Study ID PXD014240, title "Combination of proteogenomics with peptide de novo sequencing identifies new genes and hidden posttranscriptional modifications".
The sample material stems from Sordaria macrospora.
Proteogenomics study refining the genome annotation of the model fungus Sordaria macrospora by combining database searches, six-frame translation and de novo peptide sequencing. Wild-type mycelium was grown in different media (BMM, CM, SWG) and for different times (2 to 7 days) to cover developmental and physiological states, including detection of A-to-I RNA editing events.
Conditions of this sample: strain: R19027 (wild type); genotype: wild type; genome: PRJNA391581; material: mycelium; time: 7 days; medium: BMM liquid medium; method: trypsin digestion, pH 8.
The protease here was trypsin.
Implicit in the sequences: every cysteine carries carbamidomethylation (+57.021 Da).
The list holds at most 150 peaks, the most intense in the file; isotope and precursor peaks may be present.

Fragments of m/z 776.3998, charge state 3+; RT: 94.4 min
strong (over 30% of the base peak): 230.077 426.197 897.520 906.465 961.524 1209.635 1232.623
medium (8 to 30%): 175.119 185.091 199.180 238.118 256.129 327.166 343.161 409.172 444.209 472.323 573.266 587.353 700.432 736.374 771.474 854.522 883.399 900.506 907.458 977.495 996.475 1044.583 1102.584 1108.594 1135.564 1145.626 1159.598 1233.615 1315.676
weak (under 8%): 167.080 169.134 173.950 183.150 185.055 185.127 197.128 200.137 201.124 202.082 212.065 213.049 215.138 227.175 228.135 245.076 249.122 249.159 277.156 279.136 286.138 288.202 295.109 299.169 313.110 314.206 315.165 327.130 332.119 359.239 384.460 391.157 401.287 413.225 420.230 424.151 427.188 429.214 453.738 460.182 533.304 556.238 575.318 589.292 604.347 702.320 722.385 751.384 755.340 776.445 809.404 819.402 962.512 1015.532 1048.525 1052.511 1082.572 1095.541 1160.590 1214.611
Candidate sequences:
1. LAFQEFM[Oxidation]IVPSAAPSFSEALR | confident
Mods: oxidation on M7; Elemental formula: C107H163N25O31S; Monoisotopic mass: 2326.1668 Da; Error: +4.6 ppm; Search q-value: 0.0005; Organism: Sordaria macrospora
What each peak is:
m/z 1232.623: y12
m/z 906.465: y8
m/z 883.399: b7
m/z 1135.564: y11
m/z 977.495: y9
m/z 327.166: internal PSAA
m/z 996.475: b8
m/z 175.119: y1
m/z 238.118: internal PSA-H2O
m/z 256.129: internal PSA
m/z 736.374: b6
m/z 1214.611: y12-H2O
m/z 722.385: y6
m/z 1048.525: y10
m/z 819.402: b7-CH4SO
m/z 809.404: y7
m/z 185.127: b2
m/z 453.738: y8^2+
m/z 575.318: y5
m/z 1095.541: b9
m/z 589.292: b5
m/z 359.239: y3
m/z 424.151: internal EFM[Oxidation]
m/z 288.202: y2
Likely co-fragmented peptide: LLSPDNLCVGVGSDEAIDALLR [z=3] - b2 227.175, b3 314.206, y3 401.287, y4 472.323, y5 587.353, y6 700.432, y7 771.474, y8 900.506, y9 1015.532, y11 1159.598, y13 1315.676